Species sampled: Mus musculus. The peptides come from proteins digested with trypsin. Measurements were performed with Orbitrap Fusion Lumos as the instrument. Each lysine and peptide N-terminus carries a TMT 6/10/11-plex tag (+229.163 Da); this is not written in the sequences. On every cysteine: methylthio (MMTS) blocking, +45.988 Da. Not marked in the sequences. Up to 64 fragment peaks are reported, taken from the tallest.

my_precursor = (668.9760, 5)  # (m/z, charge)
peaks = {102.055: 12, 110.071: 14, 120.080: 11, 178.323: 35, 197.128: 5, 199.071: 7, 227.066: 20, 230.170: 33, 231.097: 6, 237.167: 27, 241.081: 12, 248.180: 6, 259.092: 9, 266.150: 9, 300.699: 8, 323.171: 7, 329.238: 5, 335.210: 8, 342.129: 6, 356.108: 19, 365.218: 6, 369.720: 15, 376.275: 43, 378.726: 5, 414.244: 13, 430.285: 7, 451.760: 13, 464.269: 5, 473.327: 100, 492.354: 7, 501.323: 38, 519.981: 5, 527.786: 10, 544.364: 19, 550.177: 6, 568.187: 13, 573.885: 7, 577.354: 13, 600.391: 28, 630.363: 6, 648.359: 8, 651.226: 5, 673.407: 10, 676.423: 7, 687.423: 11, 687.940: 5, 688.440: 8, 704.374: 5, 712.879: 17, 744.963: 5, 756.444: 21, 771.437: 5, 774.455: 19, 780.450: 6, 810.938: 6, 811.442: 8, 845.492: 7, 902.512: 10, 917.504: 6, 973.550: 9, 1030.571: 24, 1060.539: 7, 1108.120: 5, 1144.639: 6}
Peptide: VTAVSSAGAGPPAVLDQPVHIQEITEAPK - 99%
Modified residues: only the fixed ones
Bonds covered: 16 of 28
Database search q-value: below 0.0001
Source protein: Myosin-binding protein H (Mybph, P70402)
Location: 151-179
Neutral mass: 3339.844 Da
Peak assignments: y2 (473.327); y1 (376.275); b3 (501.323); intact tag (230.170); b4 (600.391); y2^2 (237.167); b10 (1030.571); b6-H2O (756.444); b6 (774.455); y3 (544.364); imm(H) (110.071); imm(E) (102.055); b5 (687.423); y4 (673.407); b8 (902.512); internal-PPA (266.150); b9 (973.550); b2 (430.285); b7 (845.492); internal-AGPP (323.171); internal-TE (231.097); y8 (1144.639); internal-PPAV (365.218); y14^2 (917.504); internal-PV (197.128); y5-H2O^2 (378.726); b1 (329.238); internal-PVHIQE (704.374)